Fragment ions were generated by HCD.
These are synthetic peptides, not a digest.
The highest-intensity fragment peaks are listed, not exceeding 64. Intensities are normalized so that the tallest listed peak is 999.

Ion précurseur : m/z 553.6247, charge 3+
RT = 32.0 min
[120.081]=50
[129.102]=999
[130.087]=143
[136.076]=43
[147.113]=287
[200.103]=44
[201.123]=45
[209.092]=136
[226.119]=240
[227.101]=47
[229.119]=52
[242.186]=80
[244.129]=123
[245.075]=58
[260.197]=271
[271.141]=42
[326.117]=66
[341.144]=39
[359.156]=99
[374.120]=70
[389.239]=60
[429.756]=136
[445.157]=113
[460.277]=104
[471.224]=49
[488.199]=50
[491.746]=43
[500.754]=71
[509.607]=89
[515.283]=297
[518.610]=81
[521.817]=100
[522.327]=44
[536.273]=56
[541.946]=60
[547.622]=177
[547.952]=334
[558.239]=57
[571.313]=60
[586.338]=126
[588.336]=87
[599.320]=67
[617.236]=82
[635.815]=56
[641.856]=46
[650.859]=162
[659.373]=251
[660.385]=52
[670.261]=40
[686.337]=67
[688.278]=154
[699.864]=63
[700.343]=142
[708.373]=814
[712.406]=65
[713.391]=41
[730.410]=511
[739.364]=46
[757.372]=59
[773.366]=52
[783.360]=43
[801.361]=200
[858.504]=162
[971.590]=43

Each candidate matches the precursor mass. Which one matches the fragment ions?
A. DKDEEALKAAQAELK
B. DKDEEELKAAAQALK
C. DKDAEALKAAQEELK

A fits best. Ion matches (b and y): 24 for A, 11 for B and 9 for C.

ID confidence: 0.99
Assignments: 129.102 (y_1-18); 130.087 (y_1-17); 147.113 (y_1); 200.103 (int. AQ); 226.119 (b_2-18); 227.101 (b_2-17); 242.186 (y_2-18); 244.129 (b_2); 245.075 (int. DE); 260.197 (y_2); 271.141 (int. AAQ); 341.144 (b_3-18); 359.156 (b_3); 374.120 (int. DEE); 389.239 (y_3); 429.756 (y_8^2+); 445.157 (int. DEEA); 460.277 (y_4); 488.199 (b_4); 491.746 (b_9-18^2+); 500.754 (b_9^2+); 515.283 (y_14^3+); 521.817 (y_10^2+); 536.273 (b_10^2+); 547.622 (precursor-18^3+); 547.952 (precursor-17^3+); 571.313 (y_5-17); 586.338 (y_11^2+); 588.336 (y_5); 617.236 (b_5); 635.815 (b_12^2+); 641.856 (y_12-18^2+); 650.859 (y_12^2+); 659.373 (y_6); 688.278 (b_6); 699.864 (y_13-17^2+); 700.343 (b_13^2+); 708.373 (y_13^2+); 712.406 (y_7-18); 730.410 (y_7); 773.366 (a_7); 783.360 (b_7-18); 801.361 (b_7); 858.504 (y_8); 971.590 (y_9)